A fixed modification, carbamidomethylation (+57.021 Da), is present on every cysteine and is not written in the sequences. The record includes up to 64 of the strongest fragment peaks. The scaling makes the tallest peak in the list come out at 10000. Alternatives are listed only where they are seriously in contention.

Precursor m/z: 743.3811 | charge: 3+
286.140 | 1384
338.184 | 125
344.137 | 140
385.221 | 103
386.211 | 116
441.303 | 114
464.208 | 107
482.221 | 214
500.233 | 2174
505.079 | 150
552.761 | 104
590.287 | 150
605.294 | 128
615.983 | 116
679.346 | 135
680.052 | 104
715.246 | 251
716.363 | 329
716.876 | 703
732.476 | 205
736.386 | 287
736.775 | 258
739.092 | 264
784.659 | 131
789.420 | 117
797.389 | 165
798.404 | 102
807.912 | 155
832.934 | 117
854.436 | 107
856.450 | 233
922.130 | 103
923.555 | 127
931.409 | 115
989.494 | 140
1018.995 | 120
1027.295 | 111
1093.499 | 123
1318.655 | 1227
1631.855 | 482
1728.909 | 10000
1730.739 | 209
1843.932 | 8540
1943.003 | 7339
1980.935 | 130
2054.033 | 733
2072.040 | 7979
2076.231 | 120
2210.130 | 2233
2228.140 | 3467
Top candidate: GVEVDPSLIK(hib)DTWHQVYR
Est. probability: 90%
Theoretical neutral mass: 2227.1273 Da
Backbone bonds with an ion: 10 of 17
Order not shown by the fragments: G1-V2, S7-I9, T12-V16
Annotation:
1728.909 y13
1843.932 y14
2072.040 y16
1943.003 y15
2228.140 precursor
500.233 b5
286.140 b3
1318.655 y9
2054.033 b17
1631.855 y12
856.450 y13-NH3++
482.221 b5-H2O
807.912 y12-NH3++
989.494 y7
338.184 y2
1018.995 b17-NH3++
552.761 y8++

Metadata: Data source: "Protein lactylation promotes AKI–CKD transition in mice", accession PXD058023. This sample is of Mus musculus origin. The digesting enzyme was trypsin. The data come from timsTOF Pro. Fragment peaks have been charge-reduced to 1+ wherever their charge could be determined.